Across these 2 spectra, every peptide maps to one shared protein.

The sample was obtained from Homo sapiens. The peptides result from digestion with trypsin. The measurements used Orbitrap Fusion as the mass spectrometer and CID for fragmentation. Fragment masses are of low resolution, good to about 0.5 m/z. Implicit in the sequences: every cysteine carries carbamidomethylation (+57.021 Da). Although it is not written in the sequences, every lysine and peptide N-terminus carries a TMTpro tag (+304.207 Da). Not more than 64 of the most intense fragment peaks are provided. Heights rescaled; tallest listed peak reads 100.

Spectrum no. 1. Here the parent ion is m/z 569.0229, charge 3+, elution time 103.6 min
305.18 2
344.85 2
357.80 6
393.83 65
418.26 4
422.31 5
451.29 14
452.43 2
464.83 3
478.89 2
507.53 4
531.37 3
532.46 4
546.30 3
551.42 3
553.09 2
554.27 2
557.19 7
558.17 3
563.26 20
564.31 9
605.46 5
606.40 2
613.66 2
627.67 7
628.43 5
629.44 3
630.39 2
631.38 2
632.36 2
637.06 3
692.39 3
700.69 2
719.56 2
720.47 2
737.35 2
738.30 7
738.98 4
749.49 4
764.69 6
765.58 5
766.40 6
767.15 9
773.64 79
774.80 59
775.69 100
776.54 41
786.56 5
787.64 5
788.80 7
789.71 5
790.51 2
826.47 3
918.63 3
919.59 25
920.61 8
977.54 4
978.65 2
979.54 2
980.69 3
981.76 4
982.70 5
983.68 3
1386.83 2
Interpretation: RLPDGIGQLK
How sure: very high, 99%
What each peak is: 393.83 = b4(2+); 919.59 = y6; 563.26 = precursor-H2O(3+); 451.29 = y1; 920.61 = y6 isotope; 422.31 = b5(2+); 786.56 = b4; 749.49 = y4; 507.53 = b7(2+); 692.39 = y3; 478.89 = b6(2+); 452.43 = y1 isotope

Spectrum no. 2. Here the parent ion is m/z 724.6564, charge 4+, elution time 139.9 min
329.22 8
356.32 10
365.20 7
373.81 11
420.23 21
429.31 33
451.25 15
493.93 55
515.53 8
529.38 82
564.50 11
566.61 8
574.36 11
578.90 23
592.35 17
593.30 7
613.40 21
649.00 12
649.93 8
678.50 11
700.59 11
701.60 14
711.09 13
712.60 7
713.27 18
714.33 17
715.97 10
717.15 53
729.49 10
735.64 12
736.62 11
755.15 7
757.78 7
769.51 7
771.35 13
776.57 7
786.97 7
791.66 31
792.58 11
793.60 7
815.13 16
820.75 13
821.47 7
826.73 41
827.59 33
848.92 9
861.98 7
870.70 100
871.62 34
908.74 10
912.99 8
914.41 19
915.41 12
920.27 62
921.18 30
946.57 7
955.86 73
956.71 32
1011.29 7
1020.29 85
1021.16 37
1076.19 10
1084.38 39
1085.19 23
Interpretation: DATHQEAVSALLRPCLELSLLVR
How sure: very high, 99%
What each peak is: 870.70 = y15(2+); 1020.29 = y18(2+); 529.38 = b7(2+); 955.86 = y17(2+); 920.27 = y16(2+); 493.93 = b6(2+); 1084.38 = y19(2+); 429.31 = b5(2+); 791.66 = y13(2+); 578.90 = b8(2+); 420.23 = b1; 592.35 = b3; 771.35 = b12(2+); 700.59 = y6; 574.36 = b3-H2O; 678.50 = y11(2+); 729.49 = b4; 848.92 = b13(2+); 365.20 = b4(2+); 593.30 = b3 isotope; 1011.29 = y18-H2O(2+); 946.57 = y17-H2O(2+)

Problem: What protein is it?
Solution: Protein scribble homolog (SCRIB, Q14160).